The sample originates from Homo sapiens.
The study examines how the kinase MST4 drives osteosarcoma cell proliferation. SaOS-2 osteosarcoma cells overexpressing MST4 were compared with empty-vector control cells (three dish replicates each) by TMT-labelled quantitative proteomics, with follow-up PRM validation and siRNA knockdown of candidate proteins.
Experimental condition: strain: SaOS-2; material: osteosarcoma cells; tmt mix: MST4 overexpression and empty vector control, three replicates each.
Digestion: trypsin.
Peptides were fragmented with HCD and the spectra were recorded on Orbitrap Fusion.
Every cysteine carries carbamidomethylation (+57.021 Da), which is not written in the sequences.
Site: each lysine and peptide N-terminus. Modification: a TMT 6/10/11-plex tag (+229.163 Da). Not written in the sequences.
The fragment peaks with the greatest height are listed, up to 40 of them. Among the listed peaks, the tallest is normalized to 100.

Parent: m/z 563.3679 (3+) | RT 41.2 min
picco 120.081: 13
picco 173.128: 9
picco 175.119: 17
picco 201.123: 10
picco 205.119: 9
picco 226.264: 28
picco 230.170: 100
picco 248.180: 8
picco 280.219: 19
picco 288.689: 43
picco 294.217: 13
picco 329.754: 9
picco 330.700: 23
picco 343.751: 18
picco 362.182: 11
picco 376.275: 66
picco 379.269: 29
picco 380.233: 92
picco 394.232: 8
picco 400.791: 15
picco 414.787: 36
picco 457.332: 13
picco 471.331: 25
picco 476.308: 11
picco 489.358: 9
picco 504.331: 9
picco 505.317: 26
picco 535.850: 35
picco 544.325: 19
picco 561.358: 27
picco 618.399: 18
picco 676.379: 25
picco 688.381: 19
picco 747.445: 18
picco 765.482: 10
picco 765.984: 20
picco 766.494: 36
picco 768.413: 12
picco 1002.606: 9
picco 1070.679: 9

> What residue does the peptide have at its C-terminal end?
It is lysine (K).

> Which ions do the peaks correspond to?
whole tag: 230.170
b1^2: 294.217
b2^2: 343.751
y1: 376.275
b3^2: 379.269
b4^2: 414.787
b5^2: 471.331
y2: 505.317
b6^2: 535.850
y3: 618.399
y4: 747.445
y7: 1002.606

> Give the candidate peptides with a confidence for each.
KVAALEIEK
How sure: very high, 99%

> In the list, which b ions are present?
b1, b2, b3, b4, b5 and b6.

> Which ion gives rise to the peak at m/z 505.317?
The peak at m/z 505.317 comes from y2, that is, the last 2 residues (EK), charge 1+.

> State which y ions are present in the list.
y1, y2, y3, y4 and y7.

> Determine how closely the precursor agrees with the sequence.
Calculated m/z: 563.3690; error: -2.0 ppm.